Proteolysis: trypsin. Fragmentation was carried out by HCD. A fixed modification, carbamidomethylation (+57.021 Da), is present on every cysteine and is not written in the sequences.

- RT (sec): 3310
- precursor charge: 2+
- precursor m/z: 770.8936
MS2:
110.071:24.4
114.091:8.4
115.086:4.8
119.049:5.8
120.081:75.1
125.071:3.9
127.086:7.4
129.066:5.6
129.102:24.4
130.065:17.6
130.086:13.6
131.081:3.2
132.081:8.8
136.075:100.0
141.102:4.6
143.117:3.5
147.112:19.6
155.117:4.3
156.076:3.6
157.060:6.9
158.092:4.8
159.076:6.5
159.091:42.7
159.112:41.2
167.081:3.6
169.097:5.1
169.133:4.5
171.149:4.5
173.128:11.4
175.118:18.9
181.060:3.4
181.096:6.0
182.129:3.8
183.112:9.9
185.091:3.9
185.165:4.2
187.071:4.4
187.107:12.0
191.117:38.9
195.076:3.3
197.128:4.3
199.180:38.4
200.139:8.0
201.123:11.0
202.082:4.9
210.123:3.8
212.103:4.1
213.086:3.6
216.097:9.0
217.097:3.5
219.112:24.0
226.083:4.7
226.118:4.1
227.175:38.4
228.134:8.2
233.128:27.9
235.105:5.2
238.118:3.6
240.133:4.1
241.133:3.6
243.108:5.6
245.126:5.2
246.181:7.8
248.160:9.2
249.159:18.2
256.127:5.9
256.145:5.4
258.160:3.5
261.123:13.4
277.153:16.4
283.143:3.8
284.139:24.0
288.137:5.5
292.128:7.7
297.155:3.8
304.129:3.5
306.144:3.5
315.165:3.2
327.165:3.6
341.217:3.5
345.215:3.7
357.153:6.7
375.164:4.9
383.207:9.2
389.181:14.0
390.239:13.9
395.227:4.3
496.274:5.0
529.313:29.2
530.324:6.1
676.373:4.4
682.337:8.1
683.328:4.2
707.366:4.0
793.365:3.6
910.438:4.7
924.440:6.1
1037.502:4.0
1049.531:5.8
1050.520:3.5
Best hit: AFSSVSASQFPWVK [0.98]
PTMs: none
Monoisotopic mass: 1539.7722 Da
Precursor mass error: +0.3 ppm
Explained intensity: 28%
Bond coverage: 6 of 13
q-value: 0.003
Peak labels: 120.08 immonium F; 129.10 y1-H2O; 130.09 y1-NH3; 147.11 y1; 159.09 immonium W; 191.12 a2; 219.11 b2; 246.18 y2; 288.14 b3-H2O; 306.14 b3; 375.16 b4-H2O; 383.21 PWV internal; 529.31 y4; 1049.53 y9